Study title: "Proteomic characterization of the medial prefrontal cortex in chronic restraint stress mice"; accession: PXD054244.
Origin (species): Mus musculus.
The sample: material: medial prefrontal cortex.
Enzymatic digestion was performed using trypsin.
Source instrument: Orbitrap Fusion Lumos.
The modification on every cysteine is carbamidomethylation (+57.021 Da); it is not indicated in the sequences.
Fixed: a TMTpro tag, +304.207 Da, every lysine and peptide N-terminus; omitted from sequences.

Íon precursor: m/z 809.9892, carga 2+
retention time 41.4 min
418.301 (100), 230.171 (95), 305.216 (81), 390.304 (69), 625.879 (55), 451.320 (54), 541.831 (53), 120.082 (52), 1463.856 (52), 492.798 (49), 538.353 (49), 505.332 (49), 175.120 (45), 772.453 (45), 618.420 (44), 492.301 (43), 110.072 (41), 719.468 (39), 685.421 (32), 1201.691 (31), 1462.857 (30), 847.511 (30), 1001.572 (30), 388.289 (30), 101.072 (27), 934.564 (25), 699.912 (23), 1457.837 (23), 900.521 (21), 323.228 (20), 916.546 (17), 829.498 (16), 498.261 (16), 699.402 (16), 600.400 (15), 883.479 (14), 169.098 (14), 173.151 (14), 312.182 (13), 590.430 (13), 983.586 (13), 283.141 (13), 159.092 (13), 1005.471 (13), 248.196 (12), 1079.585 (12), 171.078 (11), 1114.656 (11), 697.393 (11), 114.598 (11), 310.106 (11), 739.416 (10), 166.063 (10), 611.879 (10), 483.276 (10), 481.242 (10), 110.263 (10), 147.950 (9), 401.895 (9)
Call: ISLTQSFSK, 0.99
Formula: C61[13C]14H125N13[15N]4O21
Calculated monoisotopic mass: 1617.9587 Da
Intensity explained: 51%
Source protein: Disco-interacting protein 2 homolog A (Dip2a, Q8BWT5)
Protein positions: 1240-1248
Species: Mus musculus
Order not shown by the fragments: none
Interpreted peaks:
418.301 (100) b1, 230.171 (95) ?, 305.216 (81) whole tag, 390.304 (69) a1, 625.879 (55) ?, 451.320 (54) y1, 541.831 (53) ?, 120.082 (52) F immonium, 1463.856 (52) ?, 492.798 (49) ?, 538.353 (49) y2, 505.332 (49) b2, 175.120 (45) ?, 772.453 (45) y4, 618.420 (44) b3, 492.301 (43) ?, 110.072 (41) ?, 719.468 (39) b4, 685.421 (32) y3, 1201.691 (31) y8, 1462.857 (30) ?, 847.511 (30) b5, 1001.572 (30) y6, 388.289 (30) ?, 101.072 (27) Q immonium, 934.564 (25) b6, 699.912 (23) ?, 1457.837 (23) ?, 900.521 (21) y5, 323.228 (20) ?, 916.546 (17) b6-H2O, 829.498 (16) b5-H2O, 498.261 (16) ?, 699.402 (16) ?, 600.400 (15) b3-H2O, 883.479 (14) y5-NH3, 169.098 (14) ?, 173.151 (14) ?, 312.182 (13) ?, 590.430 (13) a3, 983.586 (13) ?, 283.141 (13) ?, 159.092 (13) ?, 1005.471 (13) ?, 248.196 (12) ?, 1079.585 (12) ?, 171.078 (11) ?, 1114.656 (11) y7, 697.393 (11) ?, 114.598 (11) ?, 310.106 (11) ?, 739.416 (10) ?, 166.063 (10) ?, 611.879 (10) ?, 483.276 (10) ?, 481.242 (10) ?, 110.263 (10) ?, 147.950 (9) ?, 401.895 (9) ?